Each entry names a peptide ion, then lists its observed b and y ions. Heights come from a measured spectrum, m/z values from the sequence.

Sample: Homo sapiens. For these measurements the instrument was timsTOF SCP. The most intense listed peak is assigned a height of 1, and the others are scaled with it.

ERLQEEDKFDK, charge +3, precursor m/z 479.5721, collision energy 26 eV
262.14 [0.441] "y2",
269.16 [0.646] "y4 2+",
286.15 [0.671] "b2",
326.67 [0.627] "y5 2+",
391.19 [0.739] "y6 2+",
399.24 [1.000] "b3",
409.21 [0.528] "y3",
455.71 [0.286] "y7 2+",
519.74 [0.652] "y8 2+",
527.29 [0.950] "b4",
537.30 [0.460] "y4",
576.28 [0.988] "y9 2+",
588.29 [0.646] "b9 2+",
645.80 [0.689] "b10 2+",
652.33 [0.397] "y5",
656.34 [0.596] "b5",
781.37 [0.460] "y6",
785.38 [0.559] "b6",
900.41 [0.273] "b7",
910.42 [0.168] "y7",
1028.50 [0.081] "b8"

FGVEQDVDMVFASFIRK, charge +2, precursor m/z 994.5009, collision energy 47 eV
304.17 [0.400] "b3",
416.30 [0.526] "y3",
433.21 [0.634] "b4",
561.27 [0.491] "b5",
563.37 [0.640] "y4",
650.40 [0.303] "y5",
676.29 [1.000] "b6",
721.44 [0.423] "y6",
868.50 [0.326] "y7",
890.39 [0.149] "b8",
967.57 [0.263] "y8",
1021.43 [0.057] "b9",
1098.61 [0.114] "y9",
1213.64 [0.160] "y10",
1267.57 [0.571] "b11"

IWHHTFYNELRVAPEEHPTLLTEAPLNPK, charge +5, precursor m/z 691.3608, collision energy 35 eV
284.68 [0.371] "y5 2+",
300.17 [0.167] "b2",
320.19 [0.295] "y6 2+",
358.21 [0.290] "y3",
437.23 [0.469] "b3",
471.29 [0.283] "y4",
568.35 [1.000] "y5",
574.29 [0.151] "b4",
639.38 [0.248] "y6",
675.34 [0.107] "b5",
768.43 [0.255] "y7",
822.40 [0.214] "b6",
869.47 [0.118] "y8",
947.47 [0.023] "b15 2+",
982.56 [0.081] "y9",
1095.64 [0.255] "y10"

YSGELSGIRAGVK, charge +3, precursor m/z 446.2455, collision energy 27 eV
251.10 [1.000] "b2",
303.20 [0.478] "y3",
374.24 [0.910] "y4",
394.24 [0.884] "y8 2+",
450.78 [0.613] "y9 2+",
515.31 [0.877] "y10 2+",
530.34 [0.735] "y5",
543.82 [0.897] "y11 2+",
546.28 [0.536] "b11 2+",
587.33 [0.807] "y12 2+",
643.42 [0.516] "y6",
700.45 [0.639] "y7",
787.48 [0.749] "y8",
900.56 [0.826] "y9",
1029.61 [0.587] "y10"